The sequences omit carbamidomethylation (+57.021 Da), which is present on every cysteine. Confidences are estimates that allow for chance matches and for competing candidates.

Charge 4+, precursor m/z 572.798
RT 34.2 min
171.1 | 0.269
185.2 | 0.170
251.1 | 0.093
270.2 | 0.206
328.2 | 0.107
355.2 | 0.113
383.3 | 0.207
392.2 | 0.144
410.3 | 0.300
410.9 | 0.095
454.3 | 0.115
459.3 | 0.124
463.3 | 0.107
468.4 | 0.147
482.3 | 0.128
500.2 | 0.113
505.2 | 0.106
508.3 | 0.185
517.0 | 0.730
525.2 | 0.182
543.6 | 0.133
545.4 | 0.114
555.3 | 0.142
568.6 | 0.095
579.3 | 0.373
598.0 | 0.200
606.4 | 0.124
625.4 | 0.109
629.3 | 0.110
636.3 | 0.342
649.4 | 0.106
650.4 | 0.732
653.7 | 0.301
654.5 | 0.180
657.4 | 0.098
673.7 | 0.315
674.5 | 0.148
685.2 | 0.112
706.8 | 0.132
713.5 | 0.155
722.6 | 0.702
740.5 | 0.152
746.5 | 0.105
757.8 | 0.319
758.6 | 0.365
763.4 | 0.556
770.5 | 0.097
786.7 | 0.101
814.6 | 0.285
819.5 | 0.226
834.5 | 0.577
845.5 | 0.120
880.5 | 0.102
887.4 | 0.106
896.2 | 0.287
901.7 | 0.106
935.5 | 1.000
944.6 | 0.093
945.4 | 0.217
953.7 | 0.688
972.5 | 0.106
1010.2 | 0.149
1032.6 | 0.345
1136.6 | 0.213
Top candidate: AVVLDYLAHGLSDDGRPQYAK, probability 0.99
Mods: none | Formula: C102H158N28O32 | Monoisotopic mass: 2287.1597 Da | Explained intensity: 41% | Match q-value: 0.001 | Order not shown by the fragments: A1-V2, G15-R16, P17-K21
Fragment assignments:
ion	m/z
b2	171.1
b3	270.2
a4	355.2
b4	383.3
y7++	410.3
y13+++	482.3
y9++	525.2
y15+++	543.6
y5	606.4
y11++	625.4
y17+++	636.3
y12++	653.7
y18+++	673.7
y13-H2O++	713.5
y13++	722.6
y14++	757.8
y15++	814.6
y7	819.5
b8	845.5
y16++	896.2
y17-H2O++	944.6
y17++	953.7
y18++	1010.2
y10	1136.6

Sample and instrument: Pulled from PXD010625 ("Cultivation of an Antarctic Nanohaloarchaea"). Conditions of this sample: run type: fraction series; organism: Candidatus Nanohaloarchaeum antarcticus with Halorubrum lacusprofundi (enrichment co-culture); material: cells (whole cell protein extract); extract: SDS-PAGE gel slice, in-gel trypsin digest; fraction: gel slice below 52 kDa. Enzyme: trypsin. Spectra were acquired on Orbitrap Fusion Lumos. The fragment scans are low resolution (about ±0.5 m/z).